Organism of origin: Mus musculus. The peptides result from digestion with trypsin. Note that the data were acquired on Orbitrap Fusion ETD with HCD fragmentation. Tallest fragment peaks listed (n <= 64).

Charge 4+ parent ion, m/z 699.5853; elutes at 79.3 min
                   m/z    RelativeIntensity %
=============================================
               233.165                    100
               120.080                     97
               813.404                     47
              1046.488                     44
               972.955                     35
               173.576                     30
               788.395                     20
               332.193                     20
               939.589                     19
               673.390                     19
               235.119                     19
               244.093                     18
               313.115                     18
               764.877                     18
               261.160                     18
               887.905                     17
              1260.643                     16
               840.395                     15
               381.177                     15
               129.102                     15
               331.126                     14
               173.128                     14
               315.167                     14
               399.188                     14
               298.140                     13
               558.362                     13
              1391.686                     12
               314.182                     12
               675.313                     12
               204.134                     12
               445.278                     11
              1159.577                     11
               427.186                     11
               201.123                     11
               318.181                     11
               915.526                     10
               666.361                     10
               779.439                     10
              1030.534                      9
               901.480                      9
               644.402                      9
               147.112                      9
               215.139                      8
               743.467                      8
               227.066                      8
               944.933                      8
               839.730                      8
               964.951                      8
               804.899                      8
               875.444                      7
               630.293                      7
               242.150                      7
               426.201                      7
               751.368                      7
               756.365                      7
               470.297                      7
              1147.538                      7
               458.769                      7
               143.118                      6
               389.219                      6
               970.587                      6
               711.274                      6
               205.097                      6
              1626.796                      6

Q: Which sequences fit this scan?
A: FIQDSIFGLC[+45.9877]PHMTEDNKDLIQGK
Confidence in the match: 99%

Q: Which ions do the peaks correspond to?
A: 147.11 (y1); 204.13 (y2); 332.19 (y3); 445.28 (y4); 558.36 (y5); 673.39 (y6); 915.53 (y8); 1260.64 (y11); 1391.69 (y12); 764.88 (y13++); 813.40 (y14++); 887.91 (y15++); 972.96 (y17++); 1046.49 (y18++); 261.16 (b2); 389.22 (b3); 129.10 (y1-H2O); 314.18 (y3-H2O); 315.17 (y3-NH3); 756.37 (y13-NH3++); 233.17 (a2); 173.13 (SI-CO internal); 201.12 (SI internal); 205.10 (FG internal); 235.12 (PH internal); 242.15 (IQ internal); 244.09 (QD internal); 313.12 (QDS-H2O internal); 318.18 (IFG internal); 331.13 (QDS internal); 470.30 (KDLI internal); 711.27 (PHMTED internal); 120.08 (immonium F)